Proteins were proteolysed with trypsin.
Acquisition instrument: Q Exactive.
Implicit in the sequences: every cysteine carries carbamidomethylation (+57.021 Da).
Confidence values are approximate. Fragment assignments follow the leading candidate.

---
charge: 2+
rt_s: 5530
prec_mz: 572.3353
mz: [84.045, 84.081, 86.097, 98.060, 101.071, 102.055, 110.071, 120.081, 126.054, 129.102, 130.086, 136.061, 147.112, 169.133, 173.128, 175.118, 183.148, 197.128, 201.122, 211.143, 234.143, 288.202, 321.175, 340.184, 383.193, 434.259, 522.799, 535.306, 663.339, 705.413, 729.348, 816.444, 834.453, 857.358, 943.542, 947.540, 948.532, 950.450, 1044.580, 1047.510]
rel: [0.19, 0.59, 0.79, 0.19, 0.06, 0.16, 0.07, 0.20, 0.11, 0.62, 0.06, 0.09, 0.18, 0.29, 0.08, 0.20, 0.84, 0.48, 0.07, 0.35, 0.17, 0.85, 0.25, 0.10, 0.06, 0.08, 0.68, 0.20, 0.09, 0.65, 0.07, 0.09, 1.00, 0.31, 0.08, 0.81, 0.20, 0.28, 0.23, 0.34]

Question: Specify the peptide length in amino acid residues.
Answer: Residue count: 11.

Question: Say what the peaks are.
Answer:
m/z 147.112: y1 +K
m/z 234.143: y2 +S
m/z 321.175: y3 +S
m/z 434.259: y4 +I
m/z 535.306: y5 +T
m/z 705.413: y7 +GL
m/z 834.453: y8 +E
m/z 947.540: y9 +L
m/z 1044.580: y10 +P
m/z 522.799: y10(2+)
m/z 197.128: b2 +VP
m/z 129.102: y1-H2O
m/z 130.086: y1-NH3
m/z 816.444: y8-H2O
m/z 169.133: a2
m/z 173.128: int IS-CO
m/z 183.148: int PL-CO
m/z 201.122: int IS
m/z 211.143: int PL
m/z 340.184: int PLE
m/z 84.045: Imm-E-H2O
m/z 84.081: Imm-K-NH3
m/z 86.097: Imm-L/I
m/z 102.055: Imm-E

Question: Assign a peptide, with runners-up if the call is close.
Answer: VPLEGLTISSK
ID confidence: 0.99

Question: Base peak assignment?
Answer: You are looking at y8 at m/z 834.453, which corresponds to the last 8 residues (EGLTISSK), charge 1+.

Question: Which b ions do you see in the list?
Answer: b2.

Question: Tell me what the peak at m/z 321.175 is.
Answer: The m/z 321.175 peak is y3, meaning the last 3 residues (SSK), charge 1+.

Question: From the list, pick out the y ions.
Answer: y1, y2, y3, y4, y5, y7, y8, y9 and y10.